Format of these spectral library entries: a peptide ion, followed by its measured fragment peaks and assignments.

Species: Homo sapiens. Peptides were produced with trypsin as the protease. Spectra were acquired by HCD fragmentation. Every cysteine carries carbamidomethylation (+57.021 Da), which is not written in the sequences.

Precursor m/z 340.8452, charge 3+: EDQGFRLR
112.087: 3 = imm. R-NH3; 115.087: 3; 116.071: 2; 120.081: 14 = imm. F; 129.066: 3; 136.039: 2; 139.050: 5; 155.081: 4
156.113: 2; 158.092: 5 = y1-NH3; 175.119: 21 = y1; 177.102: 8; 181.061: 34; 193.132: 2; 199.071: 11; 209.056: 6
214.142: 2 = y3-NH3(2+); 221.056: 3; 222.656: 11 = y3(2+); 226.082: 2; 227.066: 17 = b2-H2O; 238.082: 3; 244.093: 5 = internal DQ; 253.485: 2
266.473: 2; 271.176: 3 = y2-NH3; 272.149: 3; 287.150: 3; 287.677: 4 = y4-NH3(2+); 288.134: 2; 288.203: 19 = y2; 296.190: 19 = y4(2+)
307.182: 4; 316.187: 5 = y5-NH3(2+); 324.700: 57 = y5(2+); 329.693: 2; 349.113: 2; 349.708: 2; 350.202: 2; 350.692: 4
355.124: 2 = b3-H2O; 361.198: 4 = internal GFR; 371.211: 6; 379.724: 6; 380.216: 100 = y6-NH3(2+); 384.271: 3; 385.254: 2; 388.729: 14 = y6(2+)
406.730: 6; 420.213: 2; 427.277: 15 = y3-NH3; 428.724: 17; 437.729: 2 = y7-NH3(2+); 442.722: 9; 446.242: 4 = y7(2+); 455.200: 2
472.230: 11; 492.294: 2; 557.318: 5; 574.346: 4 = y4-NH3; 585.313: 4; 602.338: 2; 603.325: 3; 631.362: 2 = y5-NH3
Match confidence: high, 99%

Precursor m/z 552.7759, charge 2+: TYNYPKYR
129.103: 6; 131.081: 2; 136.076: 21 = imm. Y; 151.889: 2; 166.321: 2; 173.128: 5; 175.119: 14 = y1; 189.087: 2
193.098: 2; 194.038: 2; 201.124: 10; 226.155: 4 = internal PK; 237.124: 100 = a2; 240.132: 3; 250.119: 14 = internal YN-CO; 265.119: 38 = b2
278.115: 4 = internal YN; 338.186: 3 = y2; 351.170: 3 = a3; 353.449: 3; 379.162: 16 = b3; 454.969: 3; 469.175: 3; 510.095: 3
542.225: 6 = b4; 563.331: 91 = y4; 645.374: 3; 698.125: 3; 726.399: 31 = y5; 813.258: 3; 823.415: 13 = y6-NH3; 840.438: 49 = y6
990.487: 5
Match confidence: fairly high, 95%